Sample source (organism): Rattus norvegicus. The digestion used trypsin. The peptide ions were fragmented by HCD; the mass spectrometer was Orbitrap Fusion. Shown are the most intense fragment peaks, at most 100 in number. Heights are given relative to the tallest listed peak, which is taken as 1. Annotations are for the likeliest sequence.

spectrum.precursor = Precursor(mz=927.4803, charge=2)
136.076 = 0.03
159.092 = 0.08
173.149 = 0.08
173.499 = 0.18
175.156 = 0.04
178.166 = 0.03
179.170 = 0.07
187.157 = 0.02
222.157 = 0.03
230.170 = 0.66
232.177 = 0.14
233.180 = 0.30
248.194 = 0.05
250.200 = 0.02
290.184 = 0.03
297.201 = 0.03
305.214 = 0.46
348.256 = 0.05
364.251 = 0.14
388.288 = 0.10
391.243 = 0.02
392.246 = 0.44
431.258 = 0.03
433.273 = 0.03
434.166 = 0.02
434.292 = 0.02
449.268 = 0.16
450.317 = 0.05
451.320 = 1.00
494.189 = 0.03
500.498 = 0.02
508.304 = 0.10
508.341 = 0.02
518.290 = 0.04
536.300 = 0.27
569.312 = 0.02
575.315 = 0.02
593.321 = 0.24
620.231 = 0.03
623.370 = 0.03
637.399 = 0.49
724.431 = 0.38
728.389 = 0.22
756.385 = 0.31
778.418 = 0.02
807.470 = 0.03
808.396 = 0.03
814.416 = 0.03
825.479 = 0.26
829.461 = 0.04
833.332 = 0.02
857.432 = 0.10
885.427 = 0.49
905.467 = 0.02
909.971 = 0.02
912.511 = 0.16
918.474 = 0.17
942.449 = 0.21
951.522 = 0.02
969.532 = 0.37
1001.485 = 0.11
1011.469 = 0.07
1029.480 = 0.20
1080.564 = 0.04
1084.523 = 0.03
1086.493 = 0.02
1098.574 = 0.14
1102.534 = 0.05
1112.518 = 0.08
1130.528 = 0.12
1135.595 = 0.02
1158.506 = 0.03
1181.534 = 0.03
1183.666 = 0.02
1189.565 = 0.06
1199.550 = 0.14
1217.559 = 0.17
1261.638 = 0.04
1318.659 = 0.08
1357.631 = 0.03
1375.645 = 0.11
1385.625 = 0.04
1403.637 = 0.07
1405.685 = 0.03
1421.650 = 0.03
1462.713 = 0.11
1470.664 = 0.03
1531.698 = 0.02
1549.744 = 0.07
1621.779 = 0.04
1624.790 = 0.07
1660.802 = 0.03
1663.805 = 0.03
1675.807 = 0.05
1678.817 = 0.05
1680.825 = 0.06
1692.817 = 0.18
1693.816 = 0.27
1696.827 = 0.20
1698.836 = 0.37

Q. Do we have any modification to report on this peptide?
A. Yes, report a TMTpro tag on the N-terminus and a TMTpro tag on K12.

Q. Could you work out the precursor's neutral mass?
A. From (m/z − 1.00728) × 2 we get 1852.946 Da.

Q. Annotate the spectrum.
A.
y1 451.320
y2 637.399
y3 724.431
y4 825.479
y5 912.511
y6 969.532
y7 1098.574
y8 1261.638
y9 1318.659
y10 1405.685
y11 1462.713
b1 392.246
b2 449.268
b3 536.300
b4 593.321
b5 756.385
b6 885.427
b7 942.449
b8 1029.480
b9 1130.528
b10 1217.559
b11 1403.637
y1-17 434.292
y4-18 807.470
y6-18 951.522
y7-18 1080.564
b2-18 431.258
b3-18 518.290
b4-18 575.315
b8-18 1011.469
b9-18 1112.518
b10-18 1199.550
b11-18 1385.625
a1 364.251
a3 508.304
a5 728.389
a6 857.432
a8 1001.485
a9 1102.534
a10 1189.565
a11 1375.645
p-18^2 918.474
Imm-Y 136.076
Imm-W 159.092
cleaved tag 305.214

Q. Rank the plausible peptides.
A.
* (+304.21)-SGSGYEGSTSWK(+304.21): 99%

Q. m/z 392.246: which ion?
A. Peak m/z 392.246 -> b1: the first residue (S), charge 1+.

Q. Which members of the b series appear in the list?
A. b1, b2, b3, b4, b5, b6, b7, b8, b9, b10 and b11.

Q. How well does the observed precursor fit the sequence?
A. By calculation the m/z is 927.4799, which means an error of +0.4 ppm.